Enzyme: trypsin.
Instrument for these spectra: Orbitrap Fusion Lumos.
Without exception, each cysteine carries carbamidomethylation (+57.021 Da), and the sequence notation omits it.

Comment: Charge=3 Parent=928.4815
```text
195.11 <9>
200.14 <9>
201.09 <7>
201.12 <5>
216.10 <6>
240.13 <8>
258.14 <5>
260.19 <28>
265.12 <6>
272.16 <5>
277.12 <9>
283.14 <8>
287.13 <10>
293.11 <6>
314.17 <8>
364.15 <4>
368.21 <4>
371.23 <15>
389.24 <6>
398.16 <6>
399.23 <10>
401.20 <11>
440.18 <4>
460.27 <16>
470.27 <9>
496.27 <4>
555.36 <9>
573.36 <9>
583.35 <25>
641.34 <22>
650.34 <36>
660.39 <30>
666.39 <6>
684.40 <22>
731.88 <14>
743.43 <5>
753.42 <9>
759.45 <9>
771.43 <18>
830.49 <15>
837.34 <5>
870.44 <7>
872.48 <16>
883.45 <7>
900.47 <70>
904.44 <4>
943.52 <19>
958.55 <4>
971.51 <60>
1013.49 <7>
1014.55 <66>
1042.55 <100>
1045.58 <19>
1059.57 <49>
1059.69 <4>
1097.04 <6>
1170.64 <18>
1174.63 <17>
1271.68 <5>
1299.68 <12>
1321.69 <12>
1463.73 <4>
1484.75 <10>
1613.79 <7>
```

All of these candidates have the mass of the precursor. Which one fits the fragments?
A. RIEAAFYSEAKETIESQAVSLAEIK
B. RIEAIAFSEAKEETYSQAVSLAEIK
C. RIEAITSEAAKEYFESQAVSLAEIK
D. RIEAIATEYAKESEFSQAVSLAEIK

Which one? C, RIEAITSEAAKEYFESQAVSLAEIK. Matched fragment ions of the b and y series: 12 for A, 12 for B, 25 for C and 14 for D.

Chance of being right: 99%
Peak identities:
1042.55  b10
900.47  b8
1014.55  a10
971.51  b9
650.34  b12^2
660.39  y6
260.19  y2
583.35  b5
641.34  b12-H2O^2
684.40  b6
943.52  a9
1045.58  y10
771.43  b7
1170.64  b11
1174.63  y11
460.27  y4
872.48  a8
830.49  y8
371.23  y3-H2O
731.88  b13^2
1299.68  b12
1321.69  y12
401.20  internal SLAE
399.23  b3
1484.75  y13
287.13  internal SQA
759.45  y7
555.36  a5
470.27  b4
753.42  b7-H2O
277.12  internal FE
200.14  internal AK
573.36  y5
240.13  internal KE-H2O
314.17  internal IEA
1613.79  y14
201.09  internal EA
883.45  b8-NH3
666.39  b6-H2O
293.11  internal EY
265.12  internal EY-CO
389.24  y3
1097.04  b20-H2O^2
216.10  internal SQ
258.14  internal KE
272.16  internal SLA
201.12  internal SL
743.43  a7
1271.68  a12
364.15  internal FES
440.18  internal EYF
958.55  y9
904.44  b16-H2O^2